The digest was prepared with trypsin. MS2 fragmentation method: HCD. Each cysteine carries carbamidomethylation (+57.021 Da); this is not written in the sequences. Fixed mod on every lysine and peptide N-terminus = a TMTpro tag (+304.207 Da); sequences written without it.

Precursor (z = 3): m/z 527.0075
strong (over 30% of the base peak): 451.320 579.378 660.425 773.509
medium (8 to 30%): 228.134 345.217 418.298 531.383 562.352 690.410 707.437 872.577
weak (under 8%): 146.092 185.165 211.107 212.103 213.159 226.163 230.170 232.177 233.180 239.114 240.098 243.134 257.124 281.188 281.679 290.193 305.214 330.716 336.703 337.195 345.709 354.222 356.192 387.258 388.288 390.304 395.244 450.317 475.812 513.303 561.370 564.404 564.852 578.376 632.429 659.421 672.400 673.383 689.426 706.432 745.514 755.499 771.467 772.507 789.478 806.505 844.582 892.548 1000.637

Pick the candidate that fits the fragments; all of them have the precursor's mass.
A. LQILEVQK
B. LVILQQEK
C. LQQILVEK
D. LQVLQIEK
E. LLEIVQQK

Option E, LLEIVQQK. b and y ions with a match: 6 for A, 3 for B, 3 for C, 3 for D and 13 for E.

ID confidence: 99%
Assignments:
- 451.320: y_1 +K
- 226.163: y_1^2
- 579.378: y_2 +Q
- 290.193: y_2^2
- 707.437: y_3 +Q
- 354.222: y_3^2
- 806.505: y_4 +V
- 418.298: b_1 +L
- 531.383: b_2 +L
- 660.425: b_3 +E
- 773.509: b_4 +I
- 872.577: b_5 +V
- 1000.637: b_6 +Q
- 561.370: y_2-H2O
- 562.352: y_2-NH3
- 281.679: y_2-NH3^2
- 689.426: y_3-H2O
- 690.410: y_3-NH3
- 345.709: y_3-NH3^2
- 789.478: y_4-NH3
- 395.244: y_4-NH3^2
- 755.499: b_4-H2O
- 390.304: a_1
- 632.429: a_3
- 745.514: a_4
- 844.582: a_5
- 185.165: internal-IV-CO
- 213.159: internal-IV
- 228.134: internal-VQ
- 243.134: internal-LE
- 257.124: internal-QQ
- 356.192: internal-VQQ
- 305.214: tag ion